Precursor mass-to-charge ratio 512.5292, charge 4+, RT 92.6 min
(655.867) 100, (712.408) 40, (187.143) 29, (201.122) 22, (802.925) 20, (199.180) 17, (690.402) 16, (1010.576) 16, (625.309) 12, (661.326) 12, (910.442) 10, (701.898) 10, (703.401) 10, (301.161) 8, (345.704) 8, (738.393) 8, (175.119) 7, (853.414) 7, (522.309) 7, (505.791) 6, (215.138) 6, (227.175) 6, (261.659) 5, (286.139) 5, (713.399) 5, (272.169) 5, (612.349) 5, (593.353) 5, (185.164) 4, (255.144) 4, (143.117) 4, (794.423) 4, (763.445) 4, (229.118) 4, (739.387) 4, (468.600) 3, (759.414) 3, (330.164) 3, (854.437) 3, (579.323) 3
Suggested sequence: TLDISN[+0.9840]NRLESLPAHLPR
Certainty: probable, 90%
Alternative assignments: TLDISNN[+0.9840]RLESLPAHLPR - unlikely, 10%
Modified residues: deamidation on N6; Elemental formula: C88H147N27O29; Precursor error: +0.9 ppm; Cleavages seen: 10 of 17; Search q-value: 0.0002; Protein match: Oligodendrocyte-myelin glycoprotein (OMG, P23515); Species: Homo sapiens; Measured neutral mass: 2046.088 Da
Peak assignments (top candidate):
y1	175.119
a2	187.143
b2	215.138
y2-NH3	255.144
y4++	261.659
y2	272.169
b3	330.164
y6++	345.704
y4	522.309
y5	593.353
y6	690.402
y12++	701.898
y13++	759.414
y14-NH3++	794.423
y14++	802.925

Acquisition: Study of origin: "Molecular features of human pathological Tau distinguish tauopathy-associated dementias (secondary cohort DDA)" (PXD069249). The sample originates from Homo sapiens. Sample conditions: material: brain tissue, Brodmann area 39; extract: sarkosyl-insoluble fraction; clinical group: progressive supranuclear palsy. The protease used was trypsin. The fragmentation method was HCD, and the measurements were made on Q Exactive HF.